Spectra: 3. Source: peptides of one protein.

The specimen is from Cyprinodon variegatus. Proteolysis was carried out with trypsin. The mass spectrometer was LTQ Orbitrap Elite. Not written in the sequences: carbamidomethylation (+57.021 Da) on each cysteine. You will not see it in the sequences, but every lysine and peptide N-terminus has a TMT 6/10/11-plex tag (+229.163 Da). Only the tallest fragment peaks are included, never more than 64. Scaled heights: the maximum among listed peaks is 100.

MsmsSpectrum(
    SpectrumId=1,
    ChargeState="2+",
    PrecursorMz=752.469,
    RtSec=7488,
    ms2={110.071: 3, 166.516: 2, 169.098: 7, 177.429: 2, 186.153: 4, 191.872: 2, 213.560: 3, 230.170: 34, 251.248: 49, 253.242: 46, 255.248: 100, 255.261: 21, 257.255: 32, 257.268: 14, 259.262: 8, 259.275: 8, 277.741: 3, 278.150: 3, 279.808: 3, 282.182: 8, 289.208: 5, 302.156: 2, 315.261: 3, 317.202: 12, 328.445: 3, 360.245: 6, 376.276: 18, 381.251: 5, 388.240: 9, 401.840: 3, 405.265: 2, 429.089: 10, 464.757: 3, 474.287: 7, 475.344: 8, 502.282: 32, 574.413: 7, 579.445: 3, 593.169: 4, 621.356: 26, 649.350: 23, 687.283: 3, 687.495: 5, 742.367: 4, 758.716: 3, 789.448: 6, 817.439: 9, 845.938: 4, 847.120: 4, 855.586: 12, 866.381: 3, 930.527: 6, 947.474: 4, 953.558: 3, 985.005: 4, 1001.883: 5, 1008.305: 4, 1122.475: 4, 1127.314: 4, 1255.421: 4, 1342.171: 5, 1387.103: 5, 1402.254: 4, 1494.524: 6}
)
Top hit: SANFPALVVK
Posterior probability: 99%
Runners-up: n/a
Fragment annotation:
y(1): 376.276
y(2): 475.344
y(3): 574.413
y(4): 687.495
y(6): 855.586
b(1): 317.202
b(2): 388.240
b(3): 502.282
b(4): 649.350
b(6): 817.439
b(7): 930.527
a(1): 289.208
a(2): 360.245
a(3): 474.287
a(4): 621.356
a(6): 789.448
internal PAL: 282.182
internal PALV: 381.251
intact tag: 230.170

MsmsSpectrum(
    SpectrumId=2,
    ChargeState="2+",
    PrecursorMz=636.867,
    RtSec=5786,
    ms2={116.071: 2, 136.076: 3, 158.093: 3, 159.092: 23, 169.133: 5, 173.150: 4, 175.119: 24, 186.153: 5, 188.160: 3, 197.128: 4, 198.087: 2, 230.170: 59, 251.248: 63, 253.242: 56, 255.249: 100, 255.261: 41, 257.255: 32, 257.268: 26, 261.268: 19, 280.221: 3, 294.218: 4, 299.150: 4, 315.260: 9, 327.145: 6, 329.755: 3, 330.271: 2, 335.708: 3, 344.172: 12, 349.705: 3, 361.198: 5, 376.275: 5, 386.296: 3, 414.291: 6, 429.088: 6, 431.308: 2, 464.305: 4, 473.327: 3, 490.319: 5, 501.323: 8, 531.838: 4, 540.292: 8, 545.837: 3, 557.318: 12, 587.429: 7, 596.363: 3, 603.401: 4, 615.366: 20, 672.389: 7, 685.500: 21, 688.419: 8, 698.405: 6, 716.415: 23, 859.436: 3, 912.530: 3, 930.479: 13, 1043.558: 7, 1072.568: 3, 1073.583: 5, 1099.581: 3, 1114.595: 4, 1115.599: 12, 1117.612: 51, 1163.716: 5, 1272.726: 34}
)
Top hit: LASNTPVWR
Posterior probability: 99%
Runners-up: n/a
Fragment annotation:
y(1): 175.119
y(2): 361.198
y(4): 557.318
y(7): 859.436
y(8): 930.479
b(2): 414.291
b(3): 501.323
b(4): 615.366
b(5): 716.415
b(7): 912.530
y(1)-NH3: 158.093
y(2)-NH3: 344.172
y(4)-NH3: 540.292
b(5)-H2O: 698.405
a(1): 315.260
a(2): 386.296
a(3): 473.327
a(5): 688.419
precursor: 1272.726
immonium W: 159.092
intact tag: 230.170

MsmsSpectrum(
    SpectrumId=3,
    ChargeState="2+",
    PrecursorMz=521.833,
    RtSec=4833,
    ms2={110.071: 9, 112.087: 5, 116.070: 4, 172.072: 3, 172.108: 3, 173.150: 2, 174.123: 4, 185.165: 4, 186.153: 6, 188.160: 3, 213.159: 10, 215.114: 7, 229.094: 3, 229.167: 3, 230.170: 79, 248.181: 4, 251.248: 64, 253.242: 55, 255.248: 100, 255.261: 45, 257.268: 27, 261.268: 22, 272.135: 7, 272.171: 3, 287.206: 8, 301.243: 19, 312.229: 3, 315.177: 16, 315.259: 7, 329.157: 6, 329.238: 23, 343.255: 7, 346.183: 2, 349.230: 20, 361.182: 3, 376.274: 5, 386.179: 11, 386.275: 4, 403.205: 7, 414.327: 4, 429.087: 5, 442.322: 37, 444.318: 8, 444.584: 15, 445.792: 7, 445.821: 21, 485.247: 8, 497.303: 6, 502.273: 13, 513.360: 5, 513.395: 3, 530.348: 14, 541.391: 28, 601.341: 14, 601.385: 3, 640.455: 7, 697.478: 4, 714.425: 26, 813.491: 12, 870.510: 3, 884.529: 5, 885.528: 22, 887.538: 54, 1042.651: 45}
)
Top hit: VLVVGGGGR
Posterior probability: 99%
Runners-up: n/a
Fragment annotation:
y(4): 346.183
y(5): 403.205
y(6): 502.273
y(7): 601.341
y(8): 714.425
b(1): 329.238
b(2): 442.322
b(3): 541.391
b(4): 640.455
b(5): 697.478
y(2)-NH3: 215.114
y(3)-NH3: 272.135
y(4)-NH3: 329.157
y(5)-NH3: 386.179
y(6)-NH3: 485.247
a(1): 301.243
a(2): 414.327
a(3): 513.395
precursor: 1042.651
internal GGG: 172.072
internal GGGG: 229.094
internal LVV: 312.229
immonium R-NH3: 112.087
intact tag: 230.170

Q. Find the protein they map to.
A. Phosphoribosylglycinamide formyltransferase (A0A3Q2D3C4).

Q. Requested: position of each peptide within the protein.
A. VLVVGGGGR (5-13), SANFPALVVK (139-148), LASNTPVWR (321-329).

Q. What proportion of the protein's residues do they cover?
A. 28 of 898 residues covered (3%).